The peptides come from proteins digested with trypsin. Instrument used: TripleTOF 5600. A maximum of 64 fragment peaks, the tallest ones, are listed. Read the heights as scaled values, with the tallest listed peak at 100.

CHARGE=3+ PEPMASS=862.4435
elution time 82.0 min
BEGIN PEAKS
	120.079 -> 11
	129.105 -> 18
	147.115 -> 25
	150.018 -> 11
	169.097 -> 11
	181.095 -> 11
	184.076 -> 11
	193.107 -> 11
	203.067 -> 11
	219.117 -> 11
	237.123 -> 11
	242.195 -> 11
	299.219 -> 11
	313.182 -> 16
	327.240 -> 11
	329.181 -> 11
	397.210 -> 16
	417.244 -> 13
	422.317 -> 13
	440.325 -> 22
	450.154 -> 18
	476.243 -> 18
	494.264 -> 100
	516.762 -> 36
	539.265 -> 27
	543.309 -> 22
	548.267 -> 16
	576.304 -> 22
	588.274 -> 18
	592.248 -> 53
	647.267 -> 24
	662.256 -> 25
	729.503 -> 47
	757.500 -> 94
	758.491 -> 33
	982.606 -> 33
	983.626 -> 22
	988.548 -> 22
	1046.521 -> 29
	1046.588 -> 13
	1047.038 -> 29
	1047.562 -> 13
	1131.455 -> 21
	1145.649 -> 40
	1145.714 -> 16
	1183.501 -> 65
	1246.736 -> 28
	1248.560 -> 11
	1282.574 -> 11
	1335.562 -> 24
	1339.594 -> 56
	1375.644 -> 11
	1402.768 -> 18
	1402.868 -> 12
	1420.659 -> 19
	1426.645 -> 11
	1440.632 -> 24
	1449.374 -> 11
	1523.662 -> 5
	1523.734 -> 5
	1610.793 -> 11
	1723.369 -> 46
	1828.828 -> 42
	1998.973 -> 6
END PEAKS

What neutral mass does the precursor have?
2584.309 Da; that is (m/z − 1.00728) times 3.

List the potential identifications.
* KVVIFGLPGAYTGVC(+47.98)SQSHVPSYK - 85%

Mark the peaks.
120.08 (F immonium); 147.12 (y1+); 327.24 (b3+); 397.21 (y3+); 422.32 (b4-H2O+); 440.33 (b4+); 476.24 (y4-H2O+); 494.26 (y4+); 516.76 (y9++); 576.30 (y5-NH3+); 592.25 (y10++); 729.50 (a7+); 757.50 (b7+); 982.61 (b10+); 1046.52 (b20++); 1145.65 (b11+); 1183.50 (y10+); 1246.74 (b12+); 1282.57 (y11+); 1339.59 (y12+); 1440.63 (y13+); 1828.83 (y17+)

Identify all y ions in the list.
y1, y3, y4, y9, y10, y11, y12, y13 and y17.